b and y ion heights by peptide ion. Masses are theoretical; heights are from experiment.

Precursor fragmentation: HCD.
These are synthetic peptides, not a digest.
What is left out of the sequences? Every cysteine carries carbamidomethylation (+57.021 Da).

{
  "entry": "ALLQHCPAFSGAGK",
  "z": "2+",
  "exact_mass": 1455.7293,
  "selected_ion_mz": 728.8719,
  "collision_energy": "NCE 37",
  "ms2": [[147.113,20,"y1"],[185.128,58,"b2"],[204.134,54,"y2"],[275.171,17,"y3"],[298.213,16,"b3"],[332.193,30,"y4"],[419.225,42,"y5"],[426.271,5,"b4"],[446.229,2,"b8²⁺"],[516.240,13,"y10²⁺"],[563.330,20,"b5"],[566.293,28,"y6"],[637.330,10,"y7"],[723.361,25,"b6"],[734.383,100,"y8"],[820.413,2,"b7"],[891.451,10,"b8"],[894.414,36,"y9"],[1031.473,19,"y10"],[1038.519,2,"b9"],[1182.572,4,"b11"]]
}

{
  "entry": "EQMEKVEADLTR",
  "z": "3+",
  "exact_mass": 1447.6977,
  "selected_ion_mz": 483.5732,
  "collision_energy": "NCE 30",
  "ms2": [[175.119,17,"y1"],[195.129,1,"y3²⁺"],[258.108,10,"b2"],[276.167,39,"y2"],[288.161,3,"y5²⁺"],[389.251,68,"y3"],[466.264,57,"y8²⁺"],[504.278,76,"y4"],[530.785,21,"y9²⁺"],[575.315,100,"y5"],[596.306,63,"y10²⁺"],[660.335,4,"y11²⁺"],[704.357,100,"y6"],[803.426,70,"y7"],[931.521,13,"y8"],[1060.563,5,"y9"]]
}

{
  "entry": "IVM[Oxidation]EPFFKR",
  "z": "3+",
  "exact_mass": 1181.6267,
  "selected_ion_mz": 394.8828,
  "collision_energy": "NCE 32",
  "ms2": [[175.119,22,"y1"],[213.160,4,"b2"],[299.179,2,"y4²⁺"],[303.214,7,"y2"],[347.705,22,"y5²⁺"],[360.195,2,"b3"],[450.282,18,"y3"],[485.744,8,"y7²⁺"],[535.279,4,"y8²⁺"],[597.351,19,"y4"],[694.404,100,"y5"],[823.446,24,"y6"],[970.482,3,"y7"]]
}

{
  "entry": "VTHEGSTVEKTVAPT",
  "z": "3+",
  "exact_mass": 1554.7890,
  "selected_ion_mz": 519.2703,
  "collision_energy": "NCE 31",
  "ms2": [[120.066,7,"y1"],[201.123,13,"b2"],[217.118,100,"y2"],[288.155,6,"y3"],[338.182,8,"b3"],[356.667,1,"b7²⁺"],[467.225,10,"b4"],[470.722,1,"b9²⁺"],[524.246,5,"b5"],[534.770,5,"b10²⁺"],[585.293,13,"b11²⁺"],[611.278,7,"b6"],[616.366,4,"y6"],[634.828,8,"b12²⁺"],[670.346,26,"b13²⁺"],[712.326,12,"b7"],[745.409,10,"y7"],[811.394,9,"b8"],[940.437,17,"b9"],[1068.532,3,"b10"]]
}

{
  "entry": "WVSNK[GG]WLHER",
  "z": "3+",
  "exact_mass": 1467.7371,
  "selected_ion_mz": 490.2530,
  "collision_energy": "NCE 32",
  "ms2": [[175.119,34,"y1"],[221.114,7,"y3²⁺"],[277.656,3,"y4²⁺"],[286.155,9,"b2"],[304.162,34,"y2"],[370.696,3,"y5²⁺"],[441.220,100,"y3"],[491.764,23,"y6²⁺"],[548.786,21,"y7²⁺"],[554.305,73,"y4"],[583.299,9,"b8²⁺"],[592.302,83,"y8²⁺"],[641.836,33,"y9²⁺"],[729.368,5,"b5"],[740.384,86,"y5"],[982.522,18,"y6"],[1096.565,6,"y7"]]
}

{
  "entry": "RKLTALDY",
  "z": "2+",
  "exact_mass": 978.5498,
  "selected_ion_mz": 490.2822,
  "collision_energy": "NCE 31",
  "ms2": [[182.081,79,"y1"],[285.203,2,"b2"],[285.690,6,"b5²⁺"],[297.108,69,"y2"],[342.232,15,"b6²⁺"],[398.287,9,"b3"],[399.745,100,"b7²⁺"],[410.192,3,"y3"],[499.335,10,"b4"],[570.372,35,"b5"],[683.456,61,"b6"],[798.483,54,"b7"]]
}

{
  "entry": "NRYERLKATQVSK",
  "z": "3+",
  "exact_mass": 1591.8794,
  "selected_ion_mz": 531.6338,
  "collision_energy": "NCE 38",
  "ms2": [[147.113,71,"y1"],[234.145,57,"y2"],[271.151,7,"b2"],[333.213,8,"y3"],[360.183,10,"b5²⁺"],[416.725,4,"b6²⁺"],[480.772,7,"b7²⁺"],[516.291,5,"b8²⁺"],[563.257,7,"b4"],[566.815,16,"b9²⁺"],[630.844,100,"b10²⁺"],[633.357,4,"y6"],[680.378,27,"b11²⁺"],[723.894,13,"b12²⁺"],[832.442,6,"b6"]]
}